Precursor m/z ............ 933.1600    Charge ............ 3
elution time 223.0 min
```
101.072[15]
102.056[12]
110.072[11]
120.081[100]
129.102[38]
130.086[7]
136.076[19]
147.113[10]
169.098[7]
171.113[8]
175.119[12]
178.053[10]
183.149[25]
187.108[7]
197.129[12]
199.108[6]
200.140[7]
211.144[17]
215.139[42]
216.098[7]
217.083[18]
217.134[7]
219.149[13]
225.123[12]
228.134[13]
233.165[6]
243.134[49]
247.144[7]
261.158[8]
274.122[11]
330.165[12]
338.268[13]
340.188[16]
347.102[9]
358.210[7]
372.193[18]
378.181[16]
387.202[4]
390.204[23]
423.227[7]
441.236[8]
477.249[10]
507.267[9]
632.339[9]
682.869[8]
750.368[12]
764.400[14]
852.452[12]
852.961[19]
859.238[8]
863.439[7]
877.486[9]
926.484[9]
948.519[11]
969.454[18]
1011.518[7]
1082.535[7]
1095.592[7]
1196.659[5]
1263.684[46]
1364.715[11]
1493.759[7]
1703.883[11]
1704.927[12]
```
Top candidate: ELFVQSEIFPLETPAFAIKEQGFR with an M+1 precursor
How sure: very likely, 90%
Calculated monoisotopic mass: 2795.4534 Da | Cleavages seen: 12 of 23 | Protein: GMP synthase [glutamine-hydrolyzing] (GMPS, P49915) | Position in protein: 47-70 | Neutral mass: 2796.458 Da (M+1 peak)
Fragment matches:
  175.119 y1
  507.267 y4
  764.400 y6
  877.486 y7
  948.519 y8
  1095.592 y9
  1263.684 y11
  632.339 y11²⁺
  1364.715 y12
  682.869 y12²⁺
  1493.759 y13
  1703.883 y15
  852.452 y15²⁺
  243.134 b2
  390.204 b3
  225.123 b2-H2O
  372.193 b3-H2O
  102.056 a1
  215.139 a2
  169.098 internal-PA
  171.113 internal-TP-CO
  183.149 internal-PL-CO
  199.108 internal-TP
  200.140 internal-VQ-CO
  211.144 internal-PL
  216.098 internal-QS
  217.083 internal-SE
  219.149 internal-FV-CO
  228.134 internal-VQ
  233.165 internal-LF-CO
  247.144 internal-FV
  261.158 internal-LF
  330.165 internal-SEI
  340.188 internal-PLE
  358.210 internal-IFP
  387.202 internal-PAFA
  441.236 internal-PLET
  101.072 immonium Q
  120.081 immonium F
  852.961 y15²⁺+i

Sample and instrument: Species: Homo sapiens. Sample conditions: material: peripheral blood mononuclear cells; treatment: inflammatory stimulation plus dexamethasone; extract: cytoplasmic proteins. Proteolytic enzyme: trypsin. Fragmentation method: HCD.